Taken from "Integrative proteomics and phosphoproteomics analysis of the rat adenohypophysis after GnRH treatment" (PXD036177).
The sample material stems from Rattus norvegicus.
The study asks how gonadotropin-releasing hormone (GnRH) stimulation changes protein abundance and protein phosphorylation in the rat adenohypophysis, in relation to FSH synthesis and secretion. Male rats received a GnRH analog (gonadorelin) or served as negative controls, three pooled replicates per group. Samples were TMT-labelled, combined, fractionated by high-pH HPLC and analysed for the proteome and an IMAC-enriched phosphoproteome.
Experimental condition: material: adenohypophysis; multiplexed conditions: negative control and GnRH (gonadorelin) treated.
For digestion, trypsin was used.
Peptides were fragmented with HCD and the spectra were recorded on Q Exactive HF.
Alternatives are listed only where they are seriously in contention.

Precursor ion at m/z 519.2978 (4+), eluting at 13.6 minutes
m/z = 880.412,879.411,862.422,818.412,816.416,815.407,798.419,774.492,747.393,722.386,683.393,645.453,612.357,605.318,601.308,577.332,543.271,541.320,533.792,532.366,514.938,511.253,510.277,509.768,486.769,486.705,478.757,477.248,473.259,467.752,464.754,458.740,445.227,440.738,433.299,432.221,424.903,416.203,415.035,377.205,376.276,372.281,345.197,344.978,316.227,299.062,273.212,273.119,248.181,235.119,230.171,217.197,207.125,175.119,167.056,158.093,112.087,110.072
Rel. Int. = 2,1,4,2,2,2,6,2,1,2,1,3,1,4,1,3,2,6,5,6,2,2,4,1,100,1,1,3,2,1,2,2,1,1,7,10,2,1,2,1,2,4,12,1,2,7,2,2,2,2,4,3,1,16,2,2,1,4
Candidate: [+229.1629]-DPPHRPHPHELVGK[+229.1629]
Chance of being right: 0.99
Formula: C88[13C]8H150N26[15N]2O23
Calculated monoisotopic mass: 2073.1638 Da
Cleavages seen: 7 of 13
Protein match: Transcription factor p65 (Rela, Q7TQN4)
Protein positions: 80-93
Protein's organism: Rattus norvegicus
Identified fragments:
  376.276 y1
  433.299 y2
  532.366 y3
  645.453 y4
  774.492 y5
  577.332 y13(3+)
  345.197 b1
  533.792 b7(2+)
  477.248 b10(3+)
  514.938 b11(3+)
  110.072 H immonium
  112.087 R-NH3 immonium
  230.171 whole tag